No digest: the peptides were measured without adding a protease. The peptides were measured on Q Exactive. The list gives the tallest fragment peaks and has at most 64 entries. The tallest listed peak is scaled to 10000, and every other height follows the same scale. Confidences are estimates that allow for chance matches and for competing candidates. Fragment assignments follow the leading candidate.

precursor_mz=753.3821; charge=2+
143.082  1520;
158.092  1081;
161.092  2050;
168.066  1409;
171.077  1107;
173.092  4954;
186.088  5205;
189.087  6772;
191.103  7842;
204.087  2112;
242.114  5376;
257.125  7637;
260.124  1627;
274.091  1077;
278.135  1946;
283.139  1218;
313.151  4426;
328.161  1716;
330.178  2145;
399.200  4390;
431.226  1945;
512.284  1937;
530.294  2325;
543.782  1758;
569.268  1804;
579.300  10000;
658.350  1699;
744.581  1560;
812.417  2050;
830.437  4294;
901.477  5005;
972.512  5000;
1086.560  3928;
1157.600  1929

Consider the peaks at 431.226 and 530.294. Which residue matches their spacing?
Measured gap 99.068 versus residue mass 99.068: a match to valine (V).

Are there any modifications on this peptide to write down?
No, none.

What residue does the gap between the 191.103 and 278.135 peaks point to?
The gap amounts to 87.032; the matching residue is serine (S) at residue mass 87.032.

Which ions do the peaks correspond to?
{"579.300": "b12^2", "191.103": "y2", "257.125": "AAN internal", "189.087": "ST internal", "186.088": "AN internal", "901.477": "b9", "972.512": "b10", "173.092": "y2-H2O", "313.151": "b3-NH3", "830.437": "b8", "1086.560": "b11", "530.294": "b5", "330.178": "b3", "161.092": "ST-CO internal", "278.135": "y3", "431.226": "b4", "512.284": "b5-H2O", "1157.600": "b12", "543.782": "b11^2", "328.161": "AAAN internal", "658.350": "b6", "260.124": "y3-H2O", "143.082": "AA internal", "171.077": "ST-H2O internal", "158.092": "AN-CO internal"}

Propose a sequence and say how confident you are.
1) SNKTVQTAAANAASTA | 99%

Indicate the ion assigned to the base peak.
Peak m/z 579.300 -> b12^2: the first 12 residues (SNKTVQTAAANA), charge 2+.

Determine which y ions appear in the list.
y2 and y3.